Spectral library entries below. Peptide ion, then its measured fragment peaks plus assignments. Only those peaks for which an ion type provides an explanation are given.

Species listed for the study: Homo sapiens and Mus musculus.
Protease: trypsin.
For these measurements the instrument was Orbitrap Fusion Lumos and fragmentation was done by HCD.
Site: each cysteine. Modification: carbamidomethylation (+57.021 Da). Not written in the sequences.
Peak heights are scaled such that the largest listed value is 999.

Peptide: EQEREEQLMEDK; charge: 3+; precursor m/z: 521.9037
[147.1129, 610] y1
[240.0982, 600] b2-H2O
[262.1400, 748] y2
[373.1739, 430] y3-H2O
[391.1829, 390] y3
[415.1970, 401] internal ERE
[525.2421, 436] b4-H2O
[580.7675, 223] y9-NH3 2+
[589.2803, 317] y9 2+
[635.3077, 999] y5
[645.2917, 278] y10-NH3 2+
[653.8015, 735] y10 2+
[654.2900, 863] b5-H2O
[709.3184, 194] y11-NH3 2+
[717.8315, 192] y11 2+
[746.3398, 407] y6-NH3
[763.3660, 215] y6
[783.3246, 643] b6-H2O
[911.3859, 696] b7-H2O
Probability correct: 99%

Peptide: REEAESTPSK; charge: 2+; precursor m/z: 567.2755
[147.1127, 154] y1
[234.1450, 79] y2
[313.1871, 119] y3-H2O
[331.1974, 716] y3
[501.2674, 77] y5-H2O
[519.2786, 46] y5
[558.2713, 172] precursor-H2O 2+
[615.2731, 174] b5
[684.2929, 69] b6-H2O
[702.3062, 137] b6
[775.3561, 198] a7
[785.3412, 201] b7-H2O
[803.3521, 999] b7
[959.4382, 69] y9-H2O
[987.4350, 242] b9
Probability correct: 99%

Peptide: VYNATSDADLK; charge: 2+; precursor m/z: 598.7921
[147.1127, 58] y1
[235.1442, 696] a2
[260.1969, 131] y2
[263.1393, 176] b2
[278.1138, 70] internal YN
[375.2247, 47] y3
[377.1822, 142] b3
[446.2611, 94] y4
[448.2189, 40] b4
[561.2888, 41] y5
[648.3204, 219] y6
[749.3668, 441] y7
[820.4039, 360] y8
[916.4334, 63] y9-H2O
[917.4211, 111] y9-NH3
[934.4464, 999] y9
[1080.4845, 81] y10-NH3
[1097.5089, 184] y10
Probability correct: 99%